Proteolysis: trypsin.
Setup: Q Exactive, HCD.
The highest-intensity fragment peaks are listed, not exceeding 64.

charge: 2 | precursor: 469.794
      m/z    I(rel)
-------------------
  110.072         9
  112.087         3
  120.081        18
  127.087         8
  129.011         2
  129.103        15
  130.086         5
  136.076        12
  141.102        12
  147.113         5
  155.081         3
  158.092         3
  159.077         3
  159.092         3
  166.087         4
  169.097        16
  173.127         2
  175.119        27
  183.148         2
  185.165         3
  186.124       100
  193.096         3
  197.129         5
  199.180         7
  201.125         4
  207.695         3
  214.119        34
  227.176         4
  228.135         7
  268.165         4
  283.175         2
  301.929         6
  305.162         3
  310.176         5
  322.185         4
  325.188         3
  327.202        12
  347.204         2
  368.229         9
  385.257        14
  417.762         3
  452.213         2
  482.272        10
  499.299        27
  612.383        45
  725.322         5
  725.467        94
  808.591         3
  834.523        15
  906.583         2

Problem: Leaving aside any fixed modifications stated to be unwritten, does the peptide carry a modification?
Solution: Negative.

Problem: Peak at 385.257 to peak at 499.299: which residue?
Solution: The difference is 114.042, which corresponds to asparagine (N), residue mass 114.043.

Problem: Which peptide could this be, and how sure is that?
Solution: {"NVLINPIR": "probable"}

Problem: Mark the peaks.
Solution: immonium R-NH3 at 112.087, y1-NH3 at 158.092, y1 at 175.119, a2 at 186.124, internal LI-CO at 199.180, b2 at 214.119, internal LI at 227.176, internal IN at 228.135, b3-NH3 at 310.176, internal INP at 325.188, b3 at 327.202, y3-NH3 at 368.229, y3 at 385.257, y4-NH3 at 482.272, y4 at 499.299, y5 at 612.383, y6 at 725.467

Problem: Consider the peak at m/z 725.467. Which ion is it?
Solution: That's y6 at m/z 725.467, in other words the last 6 residues (LINPIR), charge 1+.